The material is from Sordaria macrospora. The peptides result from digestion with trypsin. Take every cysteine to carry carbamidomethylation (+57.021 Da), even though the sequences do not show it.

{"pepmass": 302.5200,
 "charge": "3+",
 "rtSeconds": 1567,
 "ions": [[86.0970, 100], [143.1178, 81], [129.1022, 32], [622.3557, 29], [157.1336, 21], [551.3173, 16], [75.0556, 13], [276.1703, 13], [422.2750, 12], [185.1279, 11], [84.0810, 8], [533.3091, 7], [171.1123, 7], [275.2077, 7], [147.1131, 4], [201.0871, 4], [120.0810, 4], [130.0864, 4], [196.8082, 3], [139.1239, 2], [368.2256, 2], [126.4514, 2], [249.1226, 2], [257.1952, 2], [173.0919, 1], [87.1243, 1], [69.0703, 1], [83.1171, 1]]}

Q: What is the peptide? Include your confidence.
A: GILAEFKK (0.99)

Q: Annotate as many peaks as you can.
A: imm K-NH3 (84.08) | imm L/I (86.10) | imm F (120.08) | y1-H2O (129.10) | y1-NH3 (130.09) | a2 (143.12) | y1 (147.11) | int(LA-CO) (157.13) | b2 (171.11) | int(AE-CO) (173.09) | int(LA) (185.13) | int(AE) (201.09) | y2-H2O (257.20) | y2 (275.21) | int(FK) (276.17) | y6²⁺ (368.23) | y3 (422.28) | y4-H2O (533.31) | y4 (551.32) | y5 (622.36)

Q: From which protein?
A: Uncharacterized protein (SMACR_03336, A0A8S8ZG01), residues 1916 to 1923.

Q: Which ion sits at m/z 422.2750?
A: Peak m/z 422.2750 -> y3: the last 3 residues (FKK), charge 1+.

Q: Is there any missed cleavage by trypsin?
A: n = 1; after K7.